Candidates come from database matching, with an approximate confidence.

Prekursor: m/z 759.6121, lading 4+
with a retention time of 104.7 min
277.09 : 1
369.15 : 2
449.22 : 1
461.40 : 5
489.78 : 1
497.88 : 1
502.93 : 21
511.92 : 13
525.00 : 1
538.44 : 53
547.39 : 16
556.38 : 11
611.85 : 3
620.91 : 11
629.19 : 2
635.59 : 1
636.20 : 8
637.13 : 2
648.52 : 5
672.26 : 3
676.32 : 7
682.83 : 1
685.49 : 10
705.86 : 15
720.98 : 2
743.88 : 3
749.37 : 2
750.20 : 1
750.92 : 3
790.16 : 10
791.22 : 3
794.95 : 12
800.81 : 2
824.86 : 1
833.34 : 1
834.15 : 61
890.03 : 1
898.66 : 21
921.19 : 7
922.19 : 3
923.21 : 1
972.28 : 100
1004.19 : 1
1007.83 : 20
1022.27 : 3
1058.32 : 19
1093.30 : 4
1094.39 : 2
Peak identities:
m/z 972.28: y8
m/z 685.49: y12^2+
m/z 556.38: y15^3+ +PEA
m/z 898.66: y16^2+ +E
m/z 648.52: y17^3+ +F
m/z 1007.83: y18^2+ +A
m/z 1058.32: y19^2+ +T
m/z 705.86: y19^3+
m/z 749.37: y20^3+ +M
m/z 636.20: b3 +[+229.1629]-MC[+57.0215]D
m/z 790.16: b5 +PG
m/z 921.19: b6 +M
m/z 1022.27: b7 +T
m/z 1093.30: b8 +A
m/z 620.91: b9^2+ +F
m/z 676.32: y12-18^2+
m/z 834.15: y15^2+ or b13^2+
m/z 637.13: b3 iso1
m/z 791.22: b5 iso1
m/z 922.19: b6 iso1
m/z 1094.39: b8 iso1
Peptide: [+229.1629]-MC[+57.0215]DPGMTAFEPEALGNLVEGLDFHR [high, 99%]
Monoisotopic mass: 3034.4190 Da | Bond coverage: 9 of 24 | Organism: Mus musculus

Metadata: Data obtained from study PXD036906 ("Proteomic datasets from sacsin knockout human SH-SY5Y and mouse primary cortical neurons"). Sampled organism(s): Mus musculus. Peptides were generated by digestion with trypsin. The method of fragmentation was CID. The fragment scans are low resolution (about ±0.5 m/z).